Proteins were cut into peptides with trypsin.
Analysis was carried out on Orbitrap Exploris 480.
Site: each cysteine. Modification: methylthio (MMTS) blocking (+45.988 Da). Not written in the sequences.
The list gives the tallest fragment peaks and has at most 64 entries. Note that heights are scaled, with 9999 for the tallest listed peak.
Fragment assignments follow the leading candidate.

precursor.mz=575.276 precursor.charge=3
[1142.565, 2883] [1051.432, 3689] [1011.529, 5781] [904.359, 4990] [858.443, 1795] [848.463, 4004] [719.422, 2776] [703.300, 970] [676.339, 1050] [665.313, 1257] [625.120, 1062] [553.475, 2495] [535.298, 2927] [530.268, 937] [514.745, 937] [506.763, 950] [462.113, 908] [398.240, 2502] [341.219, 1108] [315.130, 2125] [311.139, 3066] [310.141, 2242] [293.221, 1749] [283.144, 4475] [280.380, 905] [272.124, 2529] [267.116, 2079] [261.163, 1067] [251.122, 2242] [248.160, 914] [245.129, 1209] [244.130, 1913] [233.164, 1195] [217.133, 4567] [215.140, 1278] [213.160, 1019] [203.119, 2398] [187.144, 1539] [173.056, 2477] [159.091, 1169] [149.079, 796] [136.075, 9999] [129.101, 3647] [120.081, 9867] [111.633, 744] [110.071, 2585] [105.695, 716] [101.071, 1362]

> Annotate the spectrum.
| m/z | ion |
|---|---|
| 341.22 | y3 +PPK |
| 398.24 | y4 +G |
| 535.30 | y5 +H |
| 719.42 | y7 +AI |
| 848.46 | y8 +E |
| 1011.53 | y9 +Y |
| 1142.57 | y10 +M |
| 173.06 | b2 +DG |
| 272.12 | b3 +V |
| 129.10 | y1-H2O |
| 244.13 | a3 |
| 283.14 | int. YF-CO |
| 311.14 | int. YF |
| 110.07 | immonium H |
| 120.08 | immonium F |
| 136.08 | immonium Y |

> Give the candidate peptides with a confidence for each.
DGVYFMYEAIHGPPK [almost certain]

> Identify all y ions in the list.
y3, y4, y5, y7, y8, y9 and y10.